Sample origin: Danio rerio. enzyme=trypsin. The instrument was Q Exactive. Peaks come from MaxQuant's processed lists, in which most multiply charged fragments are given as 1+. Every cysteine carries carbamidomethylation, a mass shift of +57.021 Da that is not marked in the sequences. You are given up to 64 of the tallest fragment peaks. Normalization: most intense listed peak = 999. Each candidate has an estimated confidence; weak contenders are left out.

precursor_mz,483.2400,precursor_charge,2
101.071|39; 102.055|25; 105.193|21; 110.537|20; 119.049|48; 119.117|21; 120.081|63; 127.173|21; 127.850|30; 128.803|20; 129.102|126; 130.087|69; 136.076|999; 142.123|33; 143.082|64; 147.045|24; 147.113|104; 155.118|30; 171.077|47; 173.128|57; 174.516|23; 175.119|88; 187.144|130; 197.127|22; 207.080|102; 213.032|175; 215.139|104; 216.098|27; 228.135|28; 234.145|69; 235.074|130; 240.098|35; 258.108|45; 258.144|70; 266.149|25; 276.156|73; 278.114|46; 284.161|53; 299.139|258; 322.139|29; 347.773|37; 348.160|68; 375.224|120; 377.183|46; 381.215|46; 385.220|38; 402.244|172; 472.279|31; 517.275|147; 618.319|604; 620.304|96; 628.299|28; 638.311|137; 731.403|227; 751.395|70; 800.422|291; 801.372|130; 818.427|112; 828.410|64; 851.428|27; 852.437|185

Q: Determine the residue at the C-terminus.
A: R, arginine.

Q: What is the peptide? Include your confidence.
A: {"M(+15.99)SITDLNR": "firm"}

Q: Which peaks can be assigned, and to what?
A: 171.077 -> b2-64, 175.119 -> y1, 207.080 -> a2, 235.074 -> b2, 284.161 -> b3-64, 348.160 -> b3, 385.220 -> y3-17, 402.244 -> y3, 517.275 -> y4, 618.319 -> y5, 731.403 -> y6, 800.422 -> y7-18, 818.427 -> y7

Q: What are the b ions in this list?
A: b2 and b3.

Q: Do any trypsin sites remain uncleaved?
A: The peptide contains none.

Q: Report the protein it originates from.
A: Ribosomal protein L4 (rpl4, Q7ZW95), residues 284 to 291.

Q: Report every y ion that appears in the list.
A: y1, y3, y4, y5, y6 and y7.